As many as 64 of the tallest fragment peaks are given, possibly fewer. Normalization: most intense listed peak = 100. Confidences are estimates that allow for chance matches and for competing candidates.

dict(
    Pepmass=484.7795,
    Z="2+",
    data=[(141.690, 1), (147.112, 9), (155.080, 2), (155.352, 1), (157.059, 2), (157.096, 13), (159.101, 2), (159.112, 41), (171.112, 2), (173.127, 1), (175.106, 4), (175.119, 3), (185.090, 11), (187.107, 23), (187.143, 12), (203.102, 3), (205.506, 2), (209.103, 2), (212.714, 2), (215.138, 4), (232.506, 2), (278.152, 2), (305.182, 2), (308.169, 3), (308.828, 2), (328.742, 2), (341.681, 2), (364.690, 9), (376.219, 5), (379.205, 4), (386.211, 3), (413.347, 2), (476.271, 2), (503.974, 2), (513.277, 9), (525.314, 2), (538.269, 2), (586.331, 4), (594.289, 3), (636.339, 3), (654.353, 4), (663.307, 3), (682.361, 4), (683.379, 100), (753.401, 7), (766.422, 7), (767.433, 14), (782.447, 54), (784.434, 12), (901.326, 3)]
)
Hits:
* SVVGLHAASK (prob. 0.99)
Mods: none; Molecular formula: C42H73N13O13; Monoisotopic mass: 967.5451 Da; Precursor mass error: -0.7 ppm; Matched intensity: 65%; Backbone bonds with an ion: 6 of 9; Taxon: Homo sapiens; Precursor neutral mass: 967.544 Da; Stretches of unproven order: S1-V2, G4-L5, A8-S9
Annotated peaks:
  683.379 y7
  782.447 y8
  159.112 a2
  187.107 b2
  157.096 internal VG
  147.112 y1
  513.277 y5
  376.219 y4
  379.205 internal GLHA
  308.169 internal GLH
  476.271 precursor-17^2
  171.112 internal GL
  305.182 y3
  209.103 internal HA

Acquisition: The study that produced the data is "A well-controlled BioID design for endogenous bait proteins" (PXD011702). Sample organism: Homo sapiens. Conditions of this sample: strain: HCT116; material: cells; treatment: doxorubicin and biotin; dose: doxorubicin 1 µM; biotin 50 µM; time: 24 h; medium: McCoy's 5A with dialyzed FBS; extract: streptavidin enrichment of biotinylated proteins. Protease for the digest: trypsin. Source instrument: Q Exactive. Fragment m/z values are singly charged equivalents where a charge could be assigned, and as recorded otherwise.